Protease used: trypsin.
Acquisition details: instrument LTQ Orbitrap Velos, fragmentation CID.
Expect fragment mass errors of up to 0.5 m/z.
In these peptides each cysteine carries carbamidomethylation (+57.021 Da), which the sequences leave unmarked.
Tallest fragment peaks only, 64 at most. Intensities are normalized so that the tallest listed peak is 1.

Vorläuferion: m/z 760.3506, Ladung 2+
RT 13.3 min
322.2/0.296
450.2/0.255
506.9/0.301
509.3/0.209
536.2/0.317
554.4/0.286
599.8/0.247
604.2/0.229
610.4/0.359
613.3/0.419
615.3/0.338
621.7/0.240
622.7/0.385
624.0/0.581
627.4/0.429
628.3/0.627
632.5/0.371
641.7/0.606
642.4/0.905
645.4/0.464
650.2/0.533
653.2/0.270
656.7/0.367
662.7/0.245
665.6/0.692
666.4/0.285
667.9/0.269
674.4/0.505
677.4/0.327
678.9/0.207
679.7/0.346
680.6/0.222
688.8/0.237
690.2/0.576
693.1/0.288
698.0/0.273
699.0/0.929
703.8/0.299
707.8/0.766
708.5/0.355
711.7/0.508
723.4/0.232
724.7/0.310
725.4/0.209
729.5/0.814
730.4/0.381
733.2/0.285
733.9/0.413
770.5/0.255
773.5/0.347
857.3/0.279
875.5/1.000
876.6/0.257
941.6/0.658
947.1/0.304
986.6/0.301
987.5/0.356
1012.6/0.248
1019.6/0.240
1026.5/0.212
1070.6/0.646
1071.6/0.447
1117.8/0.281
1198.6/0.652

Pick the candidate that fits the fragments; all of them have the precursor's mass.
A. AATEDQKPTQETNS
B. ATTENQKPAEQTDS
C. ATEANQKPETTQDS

B; ATTENQKPAEQTDS. Matched b and y ion counts: 7 for A, 16 for B and 9 for C.

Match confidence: high, 99%
Ion assignments: 322.2 [y3+], 450.2 [y4+], 599.8 [b11++], 624.0 [y11++], 627.4 [b6-H2O+], 628.3 [b6-NH3+], 645.4 [b6+], 650.2 [y6+], 674.4 [y12++], 773.5 [b7+], 875.5 [y8+], 876.6 [y8+ isotope], 941.6 [b9+], 1070.6 [b10+], 1071.6 [b10+ isotope], 1198.6 [b11+]